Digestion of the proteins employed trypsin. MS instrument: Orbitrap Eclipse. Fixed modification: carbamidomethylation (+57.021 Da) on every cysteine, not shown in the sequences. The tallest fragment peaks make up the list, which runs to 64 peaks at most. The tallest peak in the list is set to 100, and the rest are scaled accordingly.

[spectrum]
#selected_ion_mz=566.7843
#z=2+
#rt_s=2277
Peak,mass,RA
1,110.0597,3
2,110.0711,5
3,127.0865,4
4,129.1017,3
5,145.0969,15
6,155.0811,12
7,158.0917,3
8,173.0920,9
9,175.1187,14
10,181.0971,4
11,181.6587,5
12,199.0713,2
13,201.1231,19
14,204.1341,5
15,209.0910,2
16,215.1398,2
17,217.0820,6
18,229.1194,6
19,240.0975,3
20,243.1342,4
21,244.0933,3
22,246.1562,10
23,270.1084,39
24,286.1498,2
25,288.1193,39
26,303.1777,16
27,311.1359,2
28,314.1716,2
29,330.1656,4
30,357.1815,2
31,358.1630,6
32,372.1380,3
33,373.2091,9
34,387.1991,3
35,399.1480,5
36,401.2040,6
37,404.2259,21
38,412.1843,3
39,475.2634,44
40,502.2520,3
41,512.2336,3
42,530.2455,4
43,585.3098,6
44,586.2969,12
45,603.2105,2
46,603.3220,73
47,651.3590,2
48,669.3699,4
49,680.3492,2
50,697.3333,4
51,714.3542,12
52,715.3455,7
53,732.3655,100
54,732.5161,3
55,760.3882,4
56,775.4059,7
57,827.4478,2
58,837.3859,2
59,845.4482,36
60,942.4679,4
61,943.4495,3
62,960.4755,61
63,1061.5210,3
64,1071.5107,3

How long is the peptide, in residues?
Residue count: 11.

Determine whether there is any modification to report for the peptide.
No modification to report.

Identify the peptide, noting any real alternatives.
ATDLEQATGAR (high)

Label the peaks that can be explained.
145.0969 = a2; 155.0811 = b2-H2O; 158.0917 = y1-NH3; 173.0920 = b2; 175.1187 = y1; 199.0713 = int TD-H2O; 201.1231 = int DL-CO; 215.1398 = int LE-CO; 217.0820 = int TD; 229.1194 = int DL; 243.1342 = int LE; 246.1562 = y2; 270.1084 = b3-H2O; 286.1498 = y3-NH3; 288.1193 = b3; 303.1777 = y3; 330.1656 = int TDL; 358.1630 = int DLE; 373.2091 = a4; 387.1991 = y4-NH3; 401.2040 = b4; 404.2259 = y4; 475.2634 = y5; 502.2520 = a5; 512.2336 = b5-H2O; 530.2455 = b5; 585.3098 = y6-H2O; 586.2969 = y6-NH3; 603.3220 = y6; 714.3542 = y7-H2O; 732.3655 = y7; 845.4482 = y8; 942.4679 = y9-H2O; 943.4495 = y9-NH3; 960.4755 = y9; 1061.5210 = y10

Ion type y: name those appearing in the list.
y1, y2, y3, y4, y5, y6, y7, y8, y9 and y10.